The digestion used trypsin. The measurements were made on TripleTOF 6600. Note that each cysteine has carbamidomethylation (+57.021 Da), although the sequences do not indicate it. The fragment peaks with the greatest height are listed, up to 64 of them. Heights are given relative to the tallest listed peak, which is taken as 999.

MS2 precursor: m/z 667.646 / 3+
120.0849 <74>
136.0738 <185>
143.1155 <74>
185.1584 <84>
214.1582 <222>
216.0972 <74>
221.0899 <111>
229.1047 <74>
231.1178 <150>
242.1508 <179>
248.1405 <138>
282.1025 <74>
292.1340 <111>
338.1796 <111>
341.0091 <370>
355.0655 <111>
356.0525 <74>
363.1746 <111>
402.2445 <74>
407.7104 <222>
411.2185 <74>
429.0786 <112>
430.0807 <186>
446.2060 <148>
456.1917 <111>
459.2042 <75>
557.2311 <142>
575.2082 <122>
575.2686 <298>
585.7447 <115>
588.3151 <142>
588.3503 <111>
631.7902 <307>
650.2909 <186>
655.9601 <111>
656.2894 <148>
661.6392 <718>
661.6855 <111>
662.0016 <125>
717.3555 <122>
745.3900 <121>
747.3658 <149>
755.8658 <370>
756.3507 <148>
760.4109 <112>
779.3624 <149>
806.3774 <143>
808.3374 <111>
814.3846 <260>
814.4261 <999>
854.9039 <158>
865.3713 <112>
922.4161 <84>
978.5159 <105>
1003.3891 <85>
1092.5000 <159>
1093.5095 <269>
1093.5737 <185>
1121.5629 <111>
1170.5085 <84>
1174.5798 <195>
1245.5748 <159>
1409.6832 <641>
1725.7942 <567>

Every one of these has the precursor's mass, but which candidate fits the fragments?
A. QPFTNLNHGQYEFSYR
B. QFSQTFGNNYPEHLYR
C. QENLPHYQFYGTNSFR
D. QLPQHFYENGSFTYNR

The answer is B.

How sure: 0.99
Marked peaks: 136.0738 -> immonium Y, 216.0972 -> internal-SQ, 248.1405 -> a2, 338.1796 -> y2, 407.7104 -> y6 2+, 588.3151 -> y4, 631.7902 -> y10 2+, 661.6392 -> precursor-H2O 3+, 717.3555 -> y5, 755.8658 -> y12 2+, 814.4261 -> y6, 854.9039 -> y14-NH3 2+, 1245.5748 -> y10-NH3, 1409.6832 -> y11, 1725.7942 -> y14